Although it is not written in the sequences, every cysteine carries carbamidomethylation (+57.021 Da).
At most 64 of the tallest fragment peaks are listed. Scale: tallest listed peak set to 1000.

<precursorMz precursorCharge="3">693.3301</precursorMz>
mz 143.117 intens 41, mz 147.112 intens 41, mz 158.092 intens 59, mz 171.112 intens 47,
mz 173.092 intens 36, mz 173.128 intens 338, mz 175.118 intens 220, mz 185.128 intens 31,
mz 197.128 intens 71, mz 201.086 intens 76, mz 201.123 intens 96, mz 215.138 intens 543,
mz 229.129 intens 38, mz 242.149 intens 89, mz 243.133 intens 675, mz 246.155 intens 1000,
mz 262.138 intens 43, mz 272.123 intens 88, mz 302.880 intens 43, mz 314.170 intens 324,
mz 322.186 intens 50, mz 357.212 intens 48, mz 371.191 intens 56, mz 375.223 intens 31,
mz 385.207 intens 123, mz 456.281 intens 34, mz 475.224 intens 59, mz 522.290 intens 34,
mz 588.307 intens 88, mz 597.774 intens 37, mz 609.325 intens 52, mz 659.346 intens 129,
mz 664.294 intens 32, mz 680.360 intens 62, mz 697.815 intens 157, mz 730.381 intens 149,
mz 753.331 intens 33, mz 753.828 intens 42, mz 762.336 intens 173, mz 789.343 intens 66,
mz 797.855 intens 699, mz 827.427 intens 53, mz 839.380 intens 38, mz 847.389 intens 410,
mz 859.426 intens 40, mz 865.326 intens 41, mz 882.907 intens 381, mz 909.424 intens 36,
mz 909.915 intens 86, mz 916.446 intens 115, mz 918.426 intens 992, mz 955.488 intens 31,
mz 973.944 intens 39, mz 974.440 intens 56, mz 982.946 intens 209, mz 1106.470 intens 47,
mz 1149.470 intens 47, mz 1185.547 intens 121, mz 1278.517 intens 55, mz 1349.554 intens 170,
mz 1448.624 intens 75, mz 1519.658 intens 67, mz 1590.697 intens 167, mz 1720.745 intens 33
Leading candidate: LEAAVAEAEQQGEAALNDAR and a sodium ion in place of a proton (+21.982 Da), position not fixed by the fragments, probability 90%
Neutral mass: 2076.968 Da
Fragment assignments:
y2: 246.155
y18++: 918.426
y15++: 797.855
b2: 243.133
a2: 215.138
y16++: 847.389
y17++: 882.907
b3: 314.170
y1: 175.118
y19++: 982.946
y14++: 762.336
y13++: 697.815
y7: 730.381
y6: 659.346
b4: 385.207
y9: 916.446
AAV internal: 242.149
y5: 588.307
EAA internal: 272.123
y18-NH3++: 909.915
EA internal: 201.086
y15-NH3++: 789.343
y4: 475.224
y1-NH3: 158.092
EAAV internal: 371.191
y19-NH3++: 974.440
a4: 357.212
AV internal: 171.112
y14-NH3++: 753.828
AV-CO internal: 143.117
y8: 859.426
y19-H2O++: 973.944
y2-NH3: 229.129
EA-CO internal: 173.092
y18-H2O++: 909.424
y14-H2O++: 753.331
AL internal: 185.128

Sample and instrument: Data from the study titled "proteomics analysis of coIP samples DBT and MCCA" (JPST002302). Taxonomy: Mus musculus. Conditions of this sample: genotype: wild type; treatment: anti-MCCA antibody pull-down. The protease used was trypsin. How were the spectra acquired? On Q Exactive, using HCD.